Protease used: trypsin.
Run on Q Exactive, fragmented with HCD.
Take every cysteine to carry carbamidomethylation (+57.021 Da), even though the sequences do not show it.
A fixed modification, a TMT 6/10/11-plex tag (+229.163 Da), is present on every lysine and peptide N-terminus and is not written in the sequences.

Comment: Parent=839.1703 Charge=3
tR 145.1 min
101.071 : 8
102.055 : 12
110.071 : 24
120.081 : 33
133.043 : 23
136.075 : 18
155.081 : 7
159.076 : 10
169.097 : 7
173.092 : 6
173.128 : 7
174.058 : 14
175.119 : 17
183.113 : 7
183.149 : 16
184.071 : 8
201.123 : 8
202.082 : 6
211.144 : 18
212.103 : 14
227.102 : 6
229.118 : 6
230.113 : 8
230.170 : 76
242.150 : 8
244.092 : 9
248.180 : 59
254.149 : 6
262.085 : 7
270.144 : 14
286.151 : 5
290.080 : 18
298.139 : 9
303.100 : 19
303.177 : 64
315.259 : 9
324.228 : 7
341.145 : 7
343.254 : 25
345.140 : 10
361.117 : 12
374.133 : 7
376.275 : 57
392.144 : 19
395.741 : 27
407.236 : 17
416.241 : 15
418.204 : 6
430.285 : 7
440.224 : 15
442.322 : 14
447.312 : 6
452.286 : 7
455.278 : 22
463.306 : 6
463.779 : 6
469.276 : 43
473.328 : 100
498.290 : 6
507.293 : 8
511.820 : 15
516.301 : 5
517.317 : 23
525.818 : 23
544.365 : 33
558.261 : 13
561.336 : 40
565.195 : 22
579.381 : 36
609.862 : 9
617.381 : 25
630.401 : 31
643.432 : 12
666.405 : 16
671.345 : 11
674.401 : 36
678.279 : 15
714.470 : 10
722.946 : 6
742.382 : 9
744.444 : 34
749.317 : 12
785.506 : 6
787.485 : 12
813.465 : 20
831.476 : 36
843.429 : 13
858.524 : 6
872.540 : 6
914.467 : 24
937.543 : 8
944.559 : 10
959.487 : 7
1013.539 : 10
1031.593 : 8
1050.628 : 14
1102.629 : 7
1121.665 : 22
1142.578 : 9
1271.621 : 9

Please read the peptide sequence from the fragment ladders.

A neutral mass of 2514.489 Da follows from the precursor at m/z 839.1703 with charge 3+.

The y series goes from the C-terminus, and its starting value is water plus a proton (19.018):
y1 376.275: +357.257 = K(+229.16)
y2 473.328: +97.053 = P
y3 544.365: +71.037 = A
y4 643.432: +99.067 = V
y5 714.470: +71.038 = A
y6 785.506: +71.036 = A
y7 872.540: +87.034 = S
Remaining mass between the last y ion and MH+: 1642.96 = a gap, left open

With a proton (1.007) as the starting point, the b ladder from the N-terminus reads:
b1 343.254: +342.247 = L/I with the terminal +229.16
b2 442.322: +99.068 = V
b3 579.381: +137.059 = H
b 937.543: +358.162 = a gap, left open
b 1050.628: +113.085 = L/I
b 1121.665: +71.037 = A

The complement of y 872.540 lies 522.30 from b 1121.665: a gap, left open

So far the sequence reads LVH[358.162 Da]LA[522.30 Da]SAAVAPK, with masses in place of the unread parts. Read L as L or I.

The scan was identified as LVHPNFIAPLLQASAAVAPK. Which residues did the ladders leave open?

358.162: PNF, 358.164 by calculation
522.30: PLLQA, 522.317 by calculation
Its calculated mass is 2514.509 Da, and the precursor gives 2514.489.

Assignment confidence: 0.90
Annotation:
- y2, 473.328
- tag ion, 230.170
- y1, 376.275
- b6++, 469.276
- b8++, 561.336
- b3, 579.381
- immonium F, 120.081
- y3, 544.365
- b5++, 395.741
- b1, 343.254
- immonium H, 110.071
- b7++, 525.818
- b8, 1121.665
- b10++, 666.405
- b7, 1050.628
- internal-ASA-H2O, 212.103
- b2, 442.322
- y4, 643.432
- y5, 714.470
- b9++, 609.862
- a1, 315.259
- b6, 937.543
- immonium Q, 101.071
- internal-ASA, 230.113
- internal-AAV, 242.150
- internal-PLLQ, 452.286
- internal-PLL, 324.228
- y7, 872.540
- y6, 785.506
- b11++, 722.946
- y8-NH3++, 463.779